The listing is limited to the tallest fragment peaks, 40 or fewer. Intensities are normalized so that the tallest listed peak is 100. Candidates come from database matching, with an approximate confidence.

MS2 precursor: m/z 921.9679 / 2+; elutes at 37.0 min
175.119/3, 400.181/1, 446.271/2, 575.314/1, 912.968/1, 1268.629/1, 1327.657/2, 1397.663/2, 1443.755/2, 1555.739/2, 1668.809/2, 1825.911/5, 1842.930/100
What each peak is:
m/z 175.119: y1+
m/z 446.271: y4+
m/z 575.314: y5+
m/z 1443.755: y12+
m/z 400.181: b4+
m/z 1268.629: b11+
m/z 1397.663: b12+
m/z 1555.739: b14+
m/z 1668.809: b15+
m/z 1327.657: y11-NH3+
m/z 912.968: prec-H2O++
m/z 1842.930: prec+
Best hit: AAQEVNQLREEESALR - 90%
Precursor mass error: -1.0 ppm
Intensity explained: 96%
Backbone bonds with an ion: 5 of 15
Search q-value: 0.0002
Protein match: Vesicle-associated membrane protein-associated protein B (409934, A0A7M7R435)
Residues: 173-188
Protein's organism: Apis mellifera
Measured neutral mass: 1841.921 Da
Order not shown by the fragments: A1-E4, V5-E11, S13-A14

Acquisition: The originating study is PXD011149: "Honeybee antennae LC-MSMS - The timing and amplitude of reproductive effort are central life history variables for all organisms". Origin (species): Apis mellifera. Cleavage enzyme: trypsin. Source instrument: Q Exactive.